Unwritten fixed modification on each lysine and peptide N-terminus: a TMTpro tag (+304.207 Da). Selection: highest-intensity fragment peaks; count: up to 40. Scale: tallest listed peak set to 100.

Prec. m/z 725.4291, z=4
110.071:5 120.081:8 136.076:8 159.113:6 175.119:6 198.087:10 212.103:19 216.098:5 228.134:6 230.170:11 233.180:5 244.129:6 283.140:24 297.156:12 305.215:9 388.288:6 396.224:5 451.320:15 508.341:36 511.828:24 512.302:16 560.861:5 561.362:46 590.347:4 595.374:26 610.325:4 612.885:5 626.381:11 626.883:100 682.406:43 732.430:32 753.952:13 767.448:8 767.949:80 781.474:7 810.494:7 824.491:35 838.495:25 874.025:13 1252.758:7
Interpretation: EGVKVMPNAIVQSVGVSSGK
Confidence in the match: near certain
Mods: only the fixed ones
Chemical formula: C109[13C]21H223N27[15N]6O37S
Monoisotopic mass: 2897.6830 Da
Bond coverage: 14 of 19
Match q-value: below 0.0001
Source protein: Apoptosis-inducing factor 1, mitochondrial (AIFM1, O95831)
Order not shown by the fragments: E1-V3, P7-N8, Q12-V14
Fragment ions: 198.09 = QS-H2O internal, 212.10 = PN internal, 216.10 = QS internal, 228.13 = VQ internal, 244.13 = SVG internal, 283.14 = PNA internal, 305.22 = intact tag, 396.22 = PNAI internal, 451.32 = y1, 508.34 = y2, 511.83 = b4++, 561.36 = b5++, 590.35 = b3, 595.37 = y3, 626.88 = b6++, 682.41 = y4, 732.43 = b8++, 767.95 = b9++, 781.47 = y5, 824.49 = b10++, 838.50 = y6, 874.03 = b11++, 1252.76 = b6

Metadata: The sample originates from Homo sapiens. Proteins were subjected to digestion with trypsin. The mass spectrometer used was Orbitrap Exploris 480, with HCD as the fragmentation method.